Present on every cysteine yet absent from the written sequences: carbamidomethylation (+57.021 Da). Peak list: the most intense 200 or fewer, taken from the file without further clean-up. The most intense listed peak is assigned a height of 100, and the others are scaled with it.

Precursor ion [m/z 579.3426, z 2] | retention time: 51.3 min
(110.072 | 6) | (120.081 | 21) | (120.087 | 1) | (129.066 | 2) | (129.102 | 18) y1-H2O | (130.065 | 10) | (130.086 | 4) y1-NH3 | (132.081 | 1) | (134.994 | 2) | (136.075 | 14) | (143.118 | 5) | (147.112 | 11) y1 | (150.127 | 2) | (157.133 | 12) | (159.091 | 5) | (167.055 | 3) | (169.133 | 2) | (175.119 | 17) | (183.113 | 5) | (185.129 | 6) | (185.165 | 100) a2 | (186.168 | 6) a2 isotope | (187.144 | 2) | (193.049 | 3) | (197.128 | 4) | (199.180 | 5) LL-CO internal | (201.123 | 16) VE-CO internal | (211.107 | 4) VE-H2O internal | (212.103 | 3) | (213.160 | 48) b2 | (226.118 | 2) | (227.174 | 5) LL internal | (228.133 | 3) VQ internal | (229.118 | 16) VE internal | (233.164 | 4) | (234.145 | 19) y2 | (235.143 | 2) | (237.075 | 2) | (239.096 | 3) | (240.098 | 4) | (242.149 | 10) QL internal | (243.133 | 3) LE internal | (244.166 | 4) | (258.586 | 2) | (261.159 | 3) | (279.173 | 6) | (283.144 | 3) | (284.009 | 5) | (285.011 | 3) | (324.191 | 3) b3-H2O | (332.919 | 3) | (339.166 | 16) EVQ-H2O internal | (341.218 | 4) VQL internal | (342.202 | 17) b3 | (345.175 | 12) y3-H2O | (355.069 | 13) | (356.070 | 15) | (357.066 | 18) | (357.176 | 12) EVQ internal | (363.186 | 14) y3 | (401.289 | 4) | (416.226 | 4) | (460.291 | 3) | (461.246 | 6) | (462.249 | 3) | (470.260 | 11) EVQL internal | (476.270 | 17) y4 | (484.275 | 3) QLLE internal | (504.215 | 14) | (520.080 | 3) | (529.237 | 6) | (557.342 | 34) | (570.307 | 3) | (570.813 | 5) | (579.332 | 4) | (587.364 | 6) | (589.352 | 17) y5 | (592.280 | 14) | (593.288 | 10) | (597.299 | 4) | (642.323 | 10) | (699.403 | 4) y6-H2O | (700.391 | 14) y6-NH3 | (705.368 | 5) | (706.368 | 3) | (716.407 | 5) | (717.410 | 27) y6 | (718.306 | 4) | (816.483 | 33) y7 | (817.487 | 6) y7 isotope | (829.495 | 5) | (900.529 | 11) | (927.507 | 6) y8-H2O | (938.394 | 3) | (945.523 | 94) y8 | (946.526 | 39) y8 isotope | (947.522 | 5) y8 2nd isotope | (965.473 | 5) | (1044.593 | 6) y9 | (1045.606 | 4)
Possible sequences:
#1 LVEVQLLESK | almost certain, 99%
Elemental formula: C52H92N12O17
Monoisotopic mass: 1156.6703 Da
Bond coverage: 9 of 9
Stretches of unproven order: none

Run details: The biological source of the sample is Homo sapiens. The technique used to fragment the peptides was HCD.